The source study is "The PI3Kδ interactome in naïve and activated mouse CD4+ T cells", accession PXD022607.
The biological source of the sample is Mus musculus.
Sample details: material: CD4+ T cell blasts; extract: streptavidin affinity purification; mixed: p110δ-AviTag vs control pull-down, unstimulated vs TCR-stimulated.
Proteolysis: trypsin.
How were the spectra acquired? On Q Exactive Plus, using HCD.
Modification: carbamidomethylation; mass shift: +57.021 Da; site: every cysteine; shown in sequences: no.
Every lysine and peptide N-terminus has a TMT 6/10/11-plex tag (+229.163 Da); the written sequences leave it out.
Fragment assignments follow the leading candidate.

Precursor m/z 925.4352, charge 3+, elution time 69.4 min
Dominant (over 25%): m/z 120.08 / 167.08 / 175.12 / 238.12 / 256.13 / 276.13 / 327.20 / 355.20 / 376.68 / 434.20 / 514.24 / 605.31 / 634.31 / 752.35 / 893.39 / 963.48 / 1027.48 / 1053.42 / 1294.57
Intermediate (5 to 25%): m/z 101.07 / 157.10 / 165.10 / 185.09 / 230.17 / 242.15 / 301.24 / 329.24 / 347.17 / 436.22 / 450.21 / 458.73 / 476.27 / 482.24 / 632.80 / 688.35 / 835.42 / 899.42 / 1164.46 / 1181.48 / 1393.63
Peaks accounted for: 175.12: y1+ +R; 347.17: y3+ +GD; 434.20: y4+ +S; 634.31: y6+ +SL; 893.39: y9+ +GSD; 1053.42: y10+ +C; 1181.48: y11+ +Q; 1294.57: y12+ +L; 1393.63: y13+ +V; 329.24: b1+ +V; 476.27: b2+ +M(+15.99); 605.31: b3+ +E; 752.35: b4+ +M(+15.99); 899.42: b5+ +F; 1027.48: b6+ +Q; 1164.46: y11-NH3+; 688.35: b4-CH4SO+; 835.42: b5-CH4SO+; 963.48: b6-CH4SO+; 301.24: a1+; 157.10: internal-PS-CO; 167.08: internal-PS-H2O; 185.09: internal-PS; 238.12: internal-PSA-H2O; 242.15: internal-LQ; 256.13: internal-PSA; 276.13: internal-FQ; 355.20: internal-PSAV; 101.07: Q immonium; 120.08: F immonium; 230.17: intact tag
Best hit: VM(+15.99)EM(+15.99)FQPSAVVLQCGSDSLSGDR
Certainty: confident, 99%
Mods: oxidation on M2 and oxidation on M4
Calculated mass: 2773.2924 Da
Precursor mass error: -3.1 ppm
Protein: Histone deacetylase 1 (Hdac1, O09106)
Position in protein: 248-270